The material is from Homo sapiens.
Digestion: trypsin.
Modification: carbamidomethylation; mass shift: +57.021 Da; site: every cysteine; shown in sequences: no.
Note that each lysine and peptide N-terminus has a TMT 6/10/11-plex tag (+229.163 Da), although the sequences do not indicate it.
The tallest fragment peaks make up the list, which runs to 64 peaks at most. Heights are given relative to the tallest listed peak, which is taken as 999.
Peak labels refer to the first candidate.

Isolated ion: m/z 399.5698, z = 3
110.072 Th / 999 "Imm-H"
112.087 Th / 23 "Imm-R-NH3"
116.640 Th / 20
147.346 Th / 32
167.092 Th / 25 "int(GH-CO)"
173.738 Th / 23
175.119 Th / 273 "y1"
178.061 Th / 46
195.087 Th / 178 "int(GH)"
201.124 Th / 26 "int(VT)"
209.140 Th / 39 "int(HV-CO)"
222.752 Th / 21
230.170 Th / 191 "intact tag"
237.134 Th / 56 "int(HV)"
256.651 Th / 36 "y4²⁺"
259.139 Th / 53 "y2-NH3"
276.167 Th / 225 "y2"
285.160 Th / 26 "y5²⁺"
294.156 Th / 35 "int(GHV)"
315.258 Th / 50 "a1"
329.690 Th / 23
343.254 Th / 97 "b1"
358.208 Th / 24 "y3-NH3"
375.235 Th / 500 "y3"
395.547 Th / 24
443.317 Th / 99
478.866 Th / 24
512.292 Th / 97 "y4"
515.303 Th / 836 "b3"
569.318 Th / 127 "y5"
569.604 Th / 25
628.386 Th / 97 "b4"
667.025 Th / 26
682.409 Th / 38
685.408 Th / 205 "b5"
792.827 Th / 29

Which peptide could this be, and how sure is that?
IGDLGHVTR (99%)

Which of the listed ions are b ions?
b1, b3, b4 and b5.

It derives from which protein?
Wee1-like protein kinase (WEE1, P30291), residues 461 to 469.

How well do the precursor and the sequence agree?
The error is 0.0 ppm, given a calculated m/z of 399.5698.

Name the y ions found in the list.
y1, y2, y3, y4 and y5.